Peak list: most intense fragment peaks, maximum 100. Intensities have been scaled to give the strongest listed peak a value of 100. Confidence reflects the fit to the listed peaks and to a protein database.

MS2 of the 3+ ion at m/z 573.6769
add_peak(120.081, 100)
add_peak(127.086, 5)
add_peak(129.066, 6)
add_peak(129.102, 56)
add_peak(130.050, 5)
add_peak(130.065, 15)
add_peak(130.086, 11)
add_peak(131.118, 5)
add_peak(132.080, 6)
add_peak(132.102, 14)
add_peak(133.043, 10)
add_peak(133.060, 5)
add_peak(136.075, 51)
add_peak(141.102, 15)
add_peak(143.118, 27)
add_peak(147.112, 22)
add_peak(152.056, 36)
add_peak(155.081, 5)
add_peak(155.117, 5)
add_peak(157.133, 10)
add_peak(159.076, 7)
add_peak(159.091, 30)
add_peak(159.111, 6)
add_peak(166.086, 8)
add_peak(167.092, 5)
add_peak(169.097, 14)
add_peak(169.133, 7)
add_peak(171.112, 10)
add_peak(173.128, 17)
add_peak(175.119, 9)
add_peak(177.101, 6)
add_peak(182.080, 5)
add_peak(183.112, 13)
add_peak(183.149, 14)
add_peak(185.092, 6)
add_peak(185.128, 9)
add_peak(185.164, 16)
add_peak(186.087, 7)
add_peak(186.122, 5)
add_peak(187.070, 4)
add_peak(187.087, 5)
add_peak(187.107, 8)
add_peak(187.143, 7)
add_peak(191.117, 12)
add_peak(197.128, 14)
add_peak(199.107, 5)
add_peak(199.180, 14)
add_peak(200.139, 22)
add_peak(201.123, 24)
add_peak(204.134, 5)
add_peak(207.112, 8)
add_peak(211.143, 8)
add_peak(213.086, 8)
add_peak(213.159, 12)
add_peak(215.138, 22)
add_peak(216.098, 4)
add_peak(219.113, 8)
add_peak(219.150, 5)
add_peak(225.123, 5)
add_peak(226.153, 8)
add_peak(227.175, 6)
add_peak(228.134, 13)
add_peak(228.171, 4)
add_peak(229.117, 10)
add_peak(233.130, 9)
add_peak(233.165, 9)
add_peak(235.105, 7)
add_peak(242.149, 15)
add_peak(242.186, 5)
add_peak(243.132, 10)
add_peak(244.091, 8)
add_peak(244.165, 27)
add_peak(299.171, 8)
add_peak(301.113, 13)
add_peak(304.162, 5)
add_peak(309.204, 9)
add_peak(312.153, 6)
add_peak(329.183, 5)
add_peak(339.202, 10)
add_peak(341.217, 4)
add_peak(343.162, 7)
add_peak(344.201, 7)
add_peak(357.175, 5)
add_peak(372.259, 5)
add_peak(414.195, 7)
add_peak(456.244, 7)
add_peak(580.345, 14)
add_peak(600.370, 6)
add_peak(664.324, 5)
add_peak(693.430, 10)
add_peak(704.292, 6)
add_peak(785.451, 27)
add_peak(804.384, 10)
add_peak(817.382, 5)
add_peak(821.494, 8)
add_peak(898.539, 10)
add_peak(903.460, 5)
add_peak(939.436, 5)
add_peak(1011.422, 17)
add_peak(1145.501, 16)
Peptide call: APLQGILQLGQDLKPK (strong)
Calculated monoisotopic mass: 1718.0091 Da
Precursor mass error: -0.1 ppm
Protein: Huntingtin-interacting protein 1-related protein (Hip1r, Q9JKY5)
Location: 755-770
Organism: Mus musculus
Identified fragments: 129.102 -> y_1-H2O; 130.086 -> y_1-NH3; 141.102 -> a_2; 147.112 -> y_1; 169.097 -> b_2; 226.153 -> y_2-H2O; 244.165 -> y_2; 372.259 -> y_3; 580.345 -> b_6; 600.370 -> y_5; 693.430 -> b_7; 785.451 -> y_7; 821.494 -> b_8; 898.539 -> y_8

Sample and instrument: Organism: Mus musculus. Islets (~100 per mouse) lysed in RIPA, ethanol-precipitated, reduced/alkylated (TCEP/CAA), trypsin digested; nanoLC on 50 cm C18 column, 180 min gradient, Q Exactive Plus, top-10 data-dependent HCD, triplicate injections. The sample: strain: NOD; material: pancreatic islets. Enzyme used for proteolysis: trypsin. Fragment m/z values are singly charged equivalents where a charge could be assigned, and as recorded otherwise.